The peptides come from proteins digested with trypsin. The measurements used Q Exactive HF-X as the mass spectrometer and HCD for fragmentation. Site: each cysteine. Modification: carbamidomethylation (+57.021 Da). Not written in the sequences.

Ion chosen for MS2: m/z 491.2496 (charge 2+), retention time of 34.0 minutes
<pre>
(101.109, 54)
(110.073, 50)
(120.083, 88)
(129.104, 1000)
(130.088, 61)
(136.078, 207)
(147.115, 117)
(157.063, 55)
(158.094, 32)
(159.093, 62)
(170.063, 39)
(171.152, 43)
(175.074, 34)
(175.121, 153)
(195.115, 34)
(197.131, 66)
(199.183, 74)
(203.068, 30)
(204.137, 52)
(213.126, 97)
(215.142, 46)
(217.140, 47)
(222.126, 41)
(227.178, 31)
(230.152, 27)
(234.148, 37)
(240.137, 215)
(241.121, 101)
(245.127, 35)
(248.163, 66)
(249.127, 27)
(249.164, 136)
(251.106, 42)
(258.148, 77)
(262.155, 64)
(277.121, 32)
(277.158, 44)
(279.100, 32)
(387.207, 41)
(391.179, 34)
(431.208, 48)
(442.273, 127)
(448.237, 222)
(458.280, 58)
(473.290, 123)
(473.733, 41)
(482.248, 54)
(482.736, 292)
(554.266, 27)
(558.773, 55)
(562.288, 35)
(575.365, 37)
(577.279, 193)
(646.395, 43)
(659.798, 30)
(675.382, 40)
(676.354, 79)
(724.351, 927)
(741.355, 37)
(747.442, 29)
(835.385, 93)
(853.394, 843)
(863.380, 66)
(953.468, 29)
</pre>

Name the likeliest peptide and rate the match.
1) KEFEWSR: 99%

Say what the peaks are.
101.109: a1+, 120.083: F immonium, 158.094: y1-NH3+, 159.093: W immonium, 175.121: y1+, 230.152: a2+, 240.137: b2-H2O+, 241.121: b2-NH3+, 245.127: y2-NH3+, 249.127: internal-EF-CO, 258.148: b2+, 262.155: y2+, 277.121: internal-EF, 387.207: b3-H2O+, 431.208: y3-NH3+, 448.237: y3+, 482.248: p-H2O++, 482.736: p-NH3++, 577.279: y4+, 724.351: y5+, 835.385: y6-H2O+, 853.394: y6+

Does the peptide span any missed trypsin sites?
Yes; the enzyme missed 1, after K1.

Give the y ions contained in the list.
y1, y2, y3, y4, y5 and y6.

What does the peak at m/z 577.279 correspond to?
That peak, m/z 577.279, is y4+: the last 4 residues (EWSR), charge 1+.